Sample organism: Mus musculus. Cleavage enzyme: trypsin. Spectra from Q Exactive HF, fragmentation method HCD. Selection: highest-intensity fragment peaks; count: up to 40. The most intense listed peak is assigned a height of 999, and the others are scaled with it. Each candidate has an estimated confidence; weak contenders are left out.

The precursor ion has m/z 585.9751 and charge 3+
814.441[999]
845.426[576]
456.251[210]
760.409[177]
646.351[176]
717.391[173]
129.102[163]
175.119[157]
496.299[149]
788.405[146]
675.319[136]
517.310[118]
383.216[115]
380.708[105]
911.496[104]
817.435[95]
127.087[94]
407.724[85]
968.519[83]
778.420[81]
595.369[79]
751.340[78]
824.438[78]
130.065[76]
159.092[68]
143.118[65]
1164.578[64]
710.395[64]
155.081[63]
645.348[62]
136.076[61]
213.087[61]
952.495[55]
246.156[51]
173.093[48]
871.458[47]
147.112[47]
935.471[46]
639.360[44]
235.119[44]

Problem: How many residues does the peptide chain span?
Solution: 16 residues.

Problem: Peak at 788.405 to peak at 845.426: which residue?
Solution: The residue mass of glycine (G) is 57.021, which matches the gap of 57.021.

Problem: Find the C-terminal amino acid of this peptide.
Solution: R (arginine).

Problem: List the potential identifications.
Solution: AENRFGIGPPAETIQR (99%)

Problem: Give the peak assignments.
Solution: {"127.087": "internal-GP-CO", "155.081": "internal-GP", "173.093": "a2", "175.119": "y1", "407.724": "y7^2+", "456.251": "y8^2+", "517.310": "y4", "646.351": "y5", "675.319": "b6", "717.391": "y6", "760.409": "a7", "778.420": "y14^2+", "788.405": "b7", "814.441": "y7", "817.435": "a8", "845.426": "b8", "911.496": "y8", "968.519": "y9"}